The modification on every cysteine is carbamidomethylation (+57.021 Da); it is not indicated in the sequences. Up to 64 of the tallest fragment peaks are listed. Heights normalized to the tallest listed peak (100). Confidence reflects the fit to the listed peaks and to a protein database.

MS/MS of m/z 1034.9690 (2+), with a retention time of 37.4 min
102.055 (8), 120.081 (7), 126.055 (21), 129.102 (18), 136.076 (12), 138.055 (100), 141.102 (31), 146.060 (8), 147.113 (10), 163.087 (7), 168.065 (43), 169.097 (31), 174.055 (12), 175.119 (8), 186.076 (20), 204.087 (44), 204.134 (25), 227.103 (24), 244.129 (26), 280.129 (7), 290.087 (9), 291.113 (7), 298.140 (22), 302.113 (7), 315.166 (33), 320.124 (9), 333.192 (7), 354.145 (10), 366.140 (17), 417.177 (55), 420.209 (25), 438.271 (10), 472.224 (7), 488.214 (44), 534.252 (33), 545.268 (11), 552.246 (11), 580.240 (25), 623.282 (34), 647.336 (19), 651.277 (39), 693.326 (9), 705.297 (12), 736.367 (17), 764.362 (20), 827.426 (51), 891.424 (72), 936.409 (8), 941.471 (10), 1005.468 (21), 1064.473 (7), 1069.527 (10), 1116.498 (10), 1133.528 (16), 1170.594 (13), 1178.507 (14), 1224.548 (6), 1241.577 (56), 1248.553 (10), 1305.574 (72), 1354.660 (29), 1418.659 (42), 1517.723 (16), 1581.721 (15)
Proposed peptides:
* APEW(kyn)YIGDQNPM(ox)LNSEGK [moderate]
* APEW(kyn)YIGDQNP(ox)MLNSEGK [very weak]
Positional isomers that this scan does not fully resolve.
Observed mass: 2067.923 Da
Marked peaks, assuming the first: [(147.11, "y(1)"), (204.13, "y(2)"), (420.21, "y(4)"), (534.25, "y(5)"), (647.34, "y(6)"), (891.42, "y(8)"), (1005.47, "y(9)"), (1133.53, "y(10)"), (1248.55, "y(11)"), (1305.57, "y(12)"), (1418.66, "y(13)"), (1581.72, "y(14)"), (169.10, "b(2)"), (298.14, "b(3)"), (488.21, "b(4)"), (651.28, "b(5)"), (764.36, "b(6)"), (936.41, "b(8)"), (1064.47, "b(9)"), (1178.51, "b(10)"), (129.10, "y(1)-H2O"), (315.17, "y(3)-H2O"), (827.43, "y(8)-CH4SO"), (941.47, "y(9)-CH4SO"), (1069.53, "y(10)-CH4SO"), (1116.50, "y(10)-NH3"), (1241.58, "y(12)-CH4SO"), (1354.66, "y(13)-CH4SO"), (1517.72, "y(14)-CH4SO"), (280.13, "b(3)-H2O"), (141.10, "a(2)"), (623.28, "a(5)"), (736.37, "a(6)"), (227.10, "int PE"), (302.11, "int EW(kyn)-H2O"), (320.12, "int EW(kyn)"), (354.15, "int W(kyn)Y"), (417.18, "int PEW(kyn)"), (472.22, "int NPM(ox)L"), (580.24, "int PEW(kyn)Y"), (693.33, "int PEW(kyn)YI"), (102.06, "imm. E"), (136.08, "imm. Y")]

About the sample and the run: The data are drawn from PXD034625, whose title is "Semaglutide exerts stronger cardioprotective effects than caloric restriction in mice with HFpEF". The sample was taken from Mus musculus. The sample: material: blood plasma. The proteins had been digested by trypsin. Fragmentation: HCD.